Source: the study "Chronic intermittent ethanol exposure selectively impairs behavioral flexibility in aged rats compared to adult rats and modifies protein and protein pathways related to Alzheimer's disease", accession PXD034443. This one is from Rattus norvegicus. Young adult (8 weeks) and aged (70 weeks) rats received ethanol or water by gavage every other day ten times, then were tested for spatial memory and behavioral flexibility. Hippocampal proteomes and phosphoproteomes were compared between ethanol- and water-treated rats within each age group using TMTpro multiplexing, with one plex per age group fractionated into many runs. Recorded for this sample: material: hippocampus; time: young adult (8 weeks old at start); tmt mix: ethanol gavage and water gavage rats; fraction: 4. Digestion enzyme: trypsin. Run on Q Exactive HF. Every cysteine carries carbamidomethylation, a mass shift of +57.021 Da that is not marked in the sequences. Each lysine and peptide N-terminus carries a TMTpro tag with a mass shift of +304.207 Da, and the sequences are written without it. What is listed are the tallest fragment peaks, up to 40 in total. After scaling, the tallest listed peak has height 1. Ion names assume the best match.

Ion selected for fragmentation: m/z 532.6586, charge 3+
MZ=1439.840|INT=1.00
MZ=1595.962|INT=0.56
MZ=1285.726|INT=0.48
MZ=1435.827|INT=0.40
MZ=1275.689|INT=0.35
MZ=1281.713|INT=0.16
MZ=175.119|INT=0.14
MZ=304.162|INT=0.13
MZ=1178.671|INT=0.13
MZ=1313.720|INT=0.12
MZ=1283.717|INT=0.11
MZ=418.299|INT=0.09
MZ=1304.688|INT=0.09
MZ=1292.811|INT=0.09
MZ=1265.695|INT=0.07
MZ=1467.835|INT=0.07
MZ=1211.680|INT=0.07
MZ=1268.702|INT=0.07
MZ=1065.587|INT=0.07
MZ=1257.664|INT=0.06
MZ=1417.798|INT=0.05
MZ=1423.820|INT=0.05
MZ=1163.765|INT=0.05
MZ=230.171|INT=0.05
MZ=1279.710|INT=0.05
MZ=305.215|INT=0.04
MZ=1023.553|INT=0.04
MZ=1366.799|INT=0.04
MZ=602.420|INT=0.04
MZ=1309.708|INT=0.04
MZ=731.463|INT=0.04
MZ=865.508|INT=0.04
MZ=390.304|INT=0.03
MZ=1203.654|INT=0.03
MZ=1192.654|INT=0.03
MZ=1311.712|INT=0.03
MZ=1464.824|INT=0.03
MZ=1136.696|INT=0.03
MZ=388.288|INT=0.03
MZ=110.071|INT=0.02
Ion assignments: 175.119 = y1 | 304.162 = y2 | 865.508 = y4 | 1065.587 = y6 | 1178.671 = y7 | 418.299 = b1 | 602.420 = b3 | 731.463 = b4 | 1163.765 = b5 | 1292.811 = b6 | 390.304 = a1 | 1595.962 = prec | 305.215 = cleaved tag
What it could be:
- IIAEKEER	99%
Mods: only the fixed ones
Chemical formula: C58[13C]14H124N14[15N]4O21
Bond coverage: 7 of 7
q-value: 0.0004
Protein match: Gamma-aminobutyric acid type B receptor subunit 1 (Gabbr1, Q9Z0U4)
Residues: 900-907
Protein's organism: Rattus norvegicus
Order taken from the database: none